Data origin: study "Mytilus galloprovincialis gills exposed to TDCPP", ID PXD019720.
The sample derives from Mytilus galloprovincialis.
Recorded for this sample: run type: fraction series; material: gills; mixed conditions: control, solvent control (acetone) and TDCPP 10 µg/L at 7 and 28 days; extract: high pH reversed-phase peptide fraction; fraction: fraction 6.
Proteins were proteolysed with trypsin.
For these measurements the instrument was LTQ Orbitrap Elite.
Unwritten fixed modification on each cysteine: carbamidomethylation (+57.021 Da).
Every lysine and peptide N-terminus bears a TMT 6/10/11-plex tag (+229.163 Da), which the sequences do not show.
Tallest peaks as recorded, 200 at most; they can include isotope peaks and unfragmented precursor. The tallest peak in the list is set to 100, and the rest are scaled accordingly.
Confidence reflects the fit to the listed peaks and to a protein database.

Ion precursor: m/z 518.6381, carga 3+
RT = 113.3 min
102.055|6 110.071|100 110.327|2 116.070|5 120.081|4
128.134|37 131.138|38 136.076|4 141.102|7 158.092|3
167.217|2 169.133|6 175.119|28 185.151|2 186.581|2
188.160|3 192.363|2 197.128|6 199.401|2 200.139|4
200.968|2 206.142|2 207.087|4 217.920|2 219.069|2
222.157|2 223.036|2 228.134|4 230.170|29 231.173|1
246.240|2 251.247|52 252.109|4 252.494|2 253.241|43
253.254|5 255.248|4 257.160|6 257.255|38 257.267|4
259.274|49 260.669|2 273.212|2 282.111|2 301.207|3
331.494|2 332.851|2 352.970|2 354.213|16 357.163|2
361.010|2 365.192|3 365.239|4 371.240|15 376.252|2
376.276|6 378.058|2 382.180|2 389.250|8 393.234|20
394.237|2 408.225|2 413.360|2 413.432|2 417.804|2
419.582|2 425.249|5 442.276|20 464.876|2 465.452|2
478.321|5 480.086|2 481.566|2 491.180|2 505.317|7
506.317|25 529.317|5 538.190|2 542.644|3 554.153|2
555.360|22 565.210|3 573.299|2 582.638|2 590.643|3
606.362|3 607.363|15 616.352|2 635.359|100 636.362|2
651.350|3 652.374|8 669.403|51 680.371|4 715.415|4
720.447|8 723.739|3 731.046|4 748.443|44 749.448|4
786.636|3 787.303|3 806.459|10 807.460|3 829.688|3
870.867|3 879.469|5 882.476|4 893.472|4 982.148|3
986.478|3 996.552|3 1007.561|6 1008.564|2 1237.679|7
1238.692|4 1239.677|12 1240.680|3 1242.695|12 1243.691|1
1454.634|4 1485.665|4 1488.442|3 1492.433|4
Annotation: imm E (102.055), imm H (110.071), reporter (128.134), reporter (131.138), imm Y (136.076), y1-NH3 (158.092), int PV-CO (169.133), y1 (175.119), int PV (197.128), int NL-CO (200.139), int NL (228.134), intact tag (230.170), intact tag isotope (231.173), int HN (252.109), y2-NH3 (257.160), y3-NH3 (354.213), int LHN (365.192), a1 (365.239), y3 (371.240), b1 (393.234), b1 isotope (394.237), y4-NH3 (425.249), y4 (442.276), a2 (478.321), b2 (506.317), y5 (555.360), a3 (607.363), b3 (635.359), b3 isotope (636.362), y6-NH3 (652.374), y6 (669.403), a4 (720.447), b4 (748.443), b4 isotope (749.448), y7 (806.459), y7 isotope (807.460)
Shortlist:
1) YIELHNLAPVR (confident)
Modifications: only the fixed ones | Backbone bonds with an ion: 9 of 10 | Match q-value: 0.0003 | From protein: MSP domain-containing protein (MGAL_10B081579, A0A8B6GKV7) | Protein positions: 272-282 | Species: Mytilus galloprovincialis | Order not shown by the fragments: P9-V10